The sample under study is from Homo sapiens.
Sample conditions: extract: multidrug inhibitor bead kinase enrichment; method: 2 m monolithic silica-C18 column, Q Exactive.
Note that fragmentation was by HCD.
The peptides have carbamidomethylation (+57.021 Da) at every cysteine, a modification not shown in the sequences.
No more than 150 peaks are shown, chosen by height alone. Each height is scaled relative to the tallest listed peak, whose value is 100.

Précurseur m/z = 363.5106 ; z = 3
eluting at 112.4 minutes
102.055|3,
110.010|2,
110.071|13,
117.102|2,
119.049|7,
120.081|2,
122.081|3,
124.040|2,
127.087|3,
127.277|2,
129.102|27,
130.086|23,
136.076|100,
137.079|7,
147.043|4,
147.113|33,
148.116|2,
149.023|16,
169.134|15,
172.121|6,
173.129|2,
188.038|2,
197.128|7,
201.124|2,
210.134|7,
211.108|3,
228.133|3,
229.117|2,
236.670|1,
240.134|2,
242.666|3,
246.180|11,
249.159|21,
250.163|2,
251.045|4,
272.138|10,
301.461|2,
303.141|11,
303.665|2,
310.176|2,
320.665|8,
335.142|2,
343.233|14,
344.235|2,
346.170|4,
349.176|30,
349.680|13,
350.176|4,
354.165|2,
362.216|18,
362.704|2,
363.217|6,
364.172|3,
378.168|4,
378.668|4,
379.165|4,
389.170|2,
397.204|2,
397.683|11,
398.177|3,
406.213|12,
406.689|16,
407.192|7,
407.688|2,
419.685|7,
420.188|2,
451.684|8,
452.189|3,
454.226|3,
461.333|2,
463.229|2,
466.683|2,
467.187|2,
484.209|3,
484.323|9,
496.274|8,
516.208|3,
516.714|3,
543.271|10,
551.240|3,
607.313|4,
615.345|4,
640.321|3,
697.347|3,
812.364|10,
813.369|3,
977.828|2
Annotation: 110.071 H immonium, 129.102 y1-18, 130.086 y1-17, 136.076 Y immonium, 137.079 Y immonium iso1, 147.113 y1, 148.116 y1 iso1, 201.124 int(ID-28), 229.117 int(ID), 246.180 y2, 249.159 a2, 250.163 a2 iso1, 272.138 y4^2+, 320.665 y5^2+, 349.176 y6^2+, 349.680 y6^2+ iso1, 397.683 y7-18^2+, 398.177 y7-17^2+, 406.213 y3, 406.689 y7^2+, 407.192 y7^2+ iso1, 454.226 y8-18^2+, 463.229 y8^2+, 543.271 y4, 640.321 y5, 697.347 y6, 812.364 y7, 813.369 y7 iso1
Peptide candidates:
#1 YIDGPHCVK (confidence 99%)
Modified residues: only the fixed ones | Calculated monoisotopic mass: 1087.5121 Da | Precursor mass error: -1.9 ppm | From protein: Epidermal growth factor receptor (EGFR, P00533) | Protein positions: 585-593 | Order not fixed by the main ion series: none